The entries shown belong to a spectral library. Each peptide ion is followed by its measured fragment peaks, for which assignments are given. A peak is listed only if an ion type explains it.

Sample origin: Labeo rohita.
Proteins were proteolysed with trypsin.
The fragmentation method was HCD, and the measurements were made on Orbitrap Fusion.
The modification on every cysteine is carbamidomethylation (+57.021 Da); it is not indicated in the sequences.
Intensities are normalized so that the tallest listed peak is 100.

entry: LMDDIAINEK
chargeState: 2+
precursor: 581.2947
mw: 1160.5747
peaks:
  (102.054, 6) "immonium E"
  (129.101, 23) "y1-18"
  (130.085, 9) "y1-17"
  (147.112, 19) "y1"
  (217.135, 96) "a2"
  (245.130, 18) "b2"
  (276.154, 8) "y2"
  (299.170, 6) "int. AIN"
  (300.155, 5) "int. DIA"
  (344.143, 16) "int. DDI"
  (362.099, 12) "int. MDD"
  (373.170, 11) "y3-17"
  (390.195, 44) "y3"
  (415.179, 23) "int. DDIA"
  (475.183, 11) "b4"
  (503.278, 21) "y4"
  (574.315, 40) "y5"
  (687.397, 18) "y6"
  (802.424, 23) "y7"
  (917.449, 100) "y8"
  (1048.487, 34) "y9"
//
P(correct): 99%